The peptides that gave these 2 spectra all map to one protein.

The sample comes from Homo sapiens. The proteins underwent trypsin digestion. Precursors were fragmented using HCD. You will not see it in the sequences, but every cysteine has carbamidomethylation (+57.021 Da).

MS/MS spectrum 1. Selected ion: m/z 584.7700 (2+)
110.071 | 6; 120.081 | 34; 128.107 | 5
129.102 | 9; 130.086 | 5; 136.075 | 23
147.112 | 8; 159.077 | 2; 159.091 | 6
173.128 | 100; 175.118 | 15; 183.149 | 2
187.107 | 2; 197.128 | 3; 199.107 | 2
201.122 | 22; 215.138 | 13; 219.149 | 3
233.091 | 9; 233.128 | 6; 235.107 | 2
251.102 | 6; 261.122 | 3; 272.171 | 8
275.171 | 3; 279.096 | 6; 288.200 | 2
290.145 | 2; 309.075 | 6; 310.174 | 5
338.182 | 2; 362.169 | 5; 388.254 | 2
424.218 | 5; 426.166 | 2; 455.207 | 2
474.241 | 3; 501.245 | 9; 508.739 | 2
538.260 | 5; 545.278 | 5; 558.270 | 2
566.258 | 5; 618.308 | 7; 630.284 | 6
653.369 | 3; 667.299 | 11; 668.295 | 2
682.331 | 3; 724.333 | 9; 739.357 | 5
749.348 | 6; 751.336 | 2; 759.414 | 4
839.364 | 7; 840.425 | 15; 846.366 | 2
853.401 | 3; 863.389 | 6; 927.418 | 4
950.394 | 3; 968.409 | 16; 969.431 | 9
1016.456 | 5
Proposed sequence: SIEDWNNYK (prob. 90%)
Marked peaks: 129.10 y1-H2O, 130.09 y1-NH3, 136.08 imm(Y), 147.11 y1, 159.09 imm(W), 173.13 a2, 201.12 b2, 261.12 y4-NH3++, 310.17 y2, 424.22 y3, 538.26 y4, 724.33 y5, 839.36 y6, 950.39 y7-H2O, 968.41 y7

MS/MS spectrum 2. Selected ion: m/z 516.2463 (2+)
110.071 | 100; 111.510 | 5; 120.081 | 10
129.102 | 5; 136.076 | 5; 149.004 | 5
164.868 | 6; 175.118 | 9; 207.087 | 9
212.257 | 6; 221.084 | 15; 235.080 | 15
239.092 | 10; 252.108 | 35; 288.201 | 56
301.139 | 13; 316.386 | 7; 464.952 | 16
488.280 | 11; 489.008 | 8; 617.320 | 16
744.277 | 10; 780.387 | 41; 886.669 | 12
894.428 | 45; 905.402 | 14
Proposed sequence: HNYEAELR (prob. 99%)
Marked peaks: 110.07 imm(H), 136.08 imm(Y), 175.12 y1, 235.08 b2-NH3, 252.11 b2, 288.20 y2, 488.28 y4, 617.32 y5, 780.39 y6, 894.43 y7

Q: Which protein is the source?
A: HLA class II histocompatibility antigen, DQ beta 2 chain (HLA-DQB2, P05538).

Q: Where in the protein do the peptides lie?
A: SIEDWNNYK (88-96), HNYEAELR (112-119).

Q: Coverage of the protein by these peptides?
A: The covered part amounts to 17 of 268 residues (6%).